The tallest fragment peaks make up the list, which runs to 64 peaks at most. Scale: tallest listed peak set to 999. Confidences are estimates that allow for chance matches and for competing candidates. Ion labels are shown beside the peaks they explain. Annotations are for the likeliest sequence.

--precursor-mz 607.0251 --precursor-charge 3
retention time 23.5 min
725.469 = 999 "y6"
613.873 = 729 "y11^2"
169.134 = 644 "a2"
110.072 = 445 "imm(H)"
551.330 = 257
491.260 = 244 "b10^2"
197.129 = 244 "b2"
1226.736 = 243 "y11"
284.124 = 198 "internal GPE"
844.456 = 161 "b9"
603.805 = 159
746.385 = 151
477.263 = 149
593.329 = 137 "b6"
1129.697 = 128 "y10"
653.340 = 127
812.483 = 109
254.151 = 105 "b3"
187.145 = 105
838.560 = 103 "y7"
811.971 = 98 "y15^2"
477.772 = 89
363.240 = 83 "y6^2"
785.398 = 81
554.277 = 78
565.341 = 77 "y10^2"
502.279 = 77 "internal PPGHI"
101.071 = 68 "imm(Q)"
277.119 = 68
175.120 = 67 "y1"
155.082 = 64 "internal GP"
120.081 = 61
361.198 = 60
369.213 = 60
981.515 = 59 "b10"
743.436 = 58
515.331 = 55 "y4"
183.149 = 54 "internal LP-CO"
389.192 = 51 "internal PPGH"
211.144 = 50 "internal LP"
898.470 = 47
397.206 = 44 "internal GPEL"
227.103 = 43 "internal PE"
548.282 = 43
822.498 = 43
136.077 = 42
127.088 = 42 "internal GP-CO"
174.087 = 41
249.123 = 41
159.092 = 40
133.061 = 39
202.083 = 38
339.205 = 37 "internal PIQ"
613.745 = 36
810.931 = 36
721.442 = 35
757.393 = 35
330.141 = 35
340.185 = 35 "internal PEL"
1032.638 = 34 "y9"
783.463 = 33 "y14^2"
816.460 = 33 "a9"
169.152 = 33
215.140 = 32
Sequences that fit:
1) PVGPELPPGHIPIQVIR | 99%
Chemical formula: C85H139N23O21; Theoretical neutral mass: 1818.0516 Da; Precursor error: +1.0 ppm; Source protein: BAG family molecular chaperone regulator 3 (BAG3, O95817); Protein positions: 327-343; Species: Homo sapiens; Stretches of unproven order: P1-V2, P4-L6, P12-I13, Q14-I16

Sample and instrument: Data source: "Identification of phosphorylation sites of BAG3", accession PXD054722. In terms of species, the sample is from Homo sapiens. Recorded for this sample: strain: HEK293; material: cells; genotype: BAG3-FLAG + CaMKIIδ(D-S)-Myc overexpression; extract: anti-FLAG immunoprecipitate, BAG3 gel band, trypsin digest. Cleaved with trypsin. Spectra were recorded on Q Exactive using HCD fragmentation.